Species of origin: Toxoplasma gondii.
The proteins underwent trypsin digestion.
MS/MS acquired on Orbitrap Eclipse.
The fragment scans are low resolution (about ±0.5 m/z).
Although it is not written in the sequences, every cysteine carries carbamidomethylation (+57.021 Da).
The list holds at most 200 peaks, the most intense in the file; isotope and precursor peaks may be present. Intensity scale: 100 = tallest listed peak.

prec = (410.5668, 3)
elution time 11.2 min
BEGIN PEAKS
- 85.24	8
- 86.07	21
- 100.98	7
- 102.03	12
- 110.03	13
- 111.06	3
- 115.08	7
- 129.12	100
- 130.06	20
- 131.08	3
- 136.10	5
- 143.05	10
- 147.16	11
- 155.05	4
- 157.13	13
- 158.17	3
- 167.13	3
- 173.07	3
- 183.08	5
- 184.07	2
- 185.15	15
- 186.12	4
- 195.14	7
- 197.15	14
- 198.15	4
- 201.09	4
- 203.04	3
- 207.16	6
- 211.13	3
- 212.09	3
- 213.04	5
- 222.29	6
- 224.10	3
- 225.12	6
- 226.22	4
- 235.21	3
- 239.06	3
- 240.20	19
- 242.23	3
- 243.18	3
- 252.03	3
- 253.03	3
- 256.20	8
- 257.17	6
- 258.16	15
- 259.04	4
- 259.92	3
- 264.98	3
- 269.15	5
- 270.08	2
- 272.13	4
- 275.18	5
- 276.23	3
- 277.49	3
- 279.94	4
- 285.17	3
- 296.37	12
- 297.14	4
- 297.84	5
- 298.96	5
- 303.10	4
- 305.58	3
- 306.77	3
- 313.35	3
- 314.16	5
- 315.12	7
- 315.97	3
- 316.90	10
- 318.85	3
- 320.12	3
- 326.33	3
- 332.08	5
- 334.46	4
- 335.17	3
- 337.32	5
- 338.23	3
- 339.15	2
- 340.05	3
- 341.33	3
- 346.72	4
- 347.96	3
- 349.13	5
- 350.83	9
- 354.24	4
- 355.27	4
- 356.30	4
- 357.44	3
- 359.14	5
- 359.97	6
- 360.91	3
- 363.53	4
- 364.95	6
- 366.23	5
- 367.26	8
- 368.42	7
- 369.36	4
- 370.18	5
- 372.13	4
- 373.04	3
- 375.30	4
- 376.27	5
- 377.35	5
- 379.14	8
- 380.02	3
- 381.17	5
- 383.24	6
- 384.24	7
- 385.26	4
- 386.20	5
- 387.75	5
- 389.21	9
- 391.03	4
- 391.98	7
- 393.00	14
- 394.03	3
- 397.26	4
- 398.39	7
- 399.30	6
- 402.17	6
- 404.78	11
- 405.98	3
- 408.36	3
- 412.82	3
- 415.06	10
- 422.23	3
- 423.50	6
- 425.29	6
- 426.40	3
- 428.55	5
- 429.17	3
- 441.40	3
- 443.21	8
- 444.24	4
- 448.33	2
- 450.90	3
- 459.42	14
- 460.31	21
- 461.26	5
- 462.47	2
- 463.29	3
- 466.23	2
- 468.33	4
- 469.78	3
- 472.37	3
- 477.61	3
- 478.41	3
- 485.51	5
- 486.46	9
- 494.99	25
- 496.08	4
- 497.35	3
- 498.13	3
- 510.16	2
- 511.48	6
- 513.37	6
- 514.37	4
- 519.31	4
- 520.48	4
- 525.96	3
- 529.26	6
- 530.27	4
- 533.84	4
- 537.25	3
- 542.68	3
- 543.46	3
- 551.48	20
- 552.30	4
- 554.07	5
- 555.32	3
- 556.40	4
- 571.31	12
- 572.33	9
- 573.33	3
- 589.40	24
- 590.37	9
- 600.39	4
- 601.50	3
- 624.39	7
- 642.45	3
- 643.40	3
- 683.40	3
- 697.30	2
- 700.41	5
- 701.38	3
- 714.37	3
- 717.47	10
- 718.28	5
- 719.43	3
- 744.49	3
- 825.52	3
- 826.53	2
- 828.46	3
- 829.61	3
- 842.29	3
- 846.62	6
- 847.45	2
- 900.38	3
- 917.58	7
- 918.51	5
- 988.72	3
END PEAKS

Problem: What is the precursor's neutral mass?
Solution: Take the m/z, subtract 1.00728, multiply what remains by 3, and you get 1228.679 Da.

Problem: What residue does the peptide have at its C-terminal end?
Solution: That is lysine (K).

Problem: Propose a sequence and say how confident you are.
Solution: KLAAEKEANQK [99%]

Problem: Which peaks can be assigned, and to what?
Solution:
147.16 y1+
389.21 y3+
460.31 y4+
589.40 y5+
717.47 y6+
240.20 y6+++
917.58 y8+
459.42 y8++
494.99 y9++
551.48 y10++
242.23 b2+
157.13 b3++
513.37 b5+
129.12 y1-H2O+
258.16 y2-NH3+
571.31 y5-H2O+
296.37 b3-NH3+
404.78 prec-H2O+++
86.07 imm. L/I
461.26 y4+ isotope
590.37 y5+ isotope
718.28 y6+ isotope
918.51 y8+ isotope

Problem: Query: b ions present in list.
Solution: b2, b3 and b5.

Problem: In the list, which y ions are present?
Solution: y1, y3, y4, y5, y6, y8, y9 and y10.

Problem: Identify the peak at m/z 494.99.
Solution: For m/z 494.99, the assignment is y9++: the last 9 residues (AAEKEANQK), charge 2+.

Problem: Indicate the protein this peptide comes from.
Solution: 60S ribosomal protein L13 (RPL13, A0A125YII1), residues 345 to 355.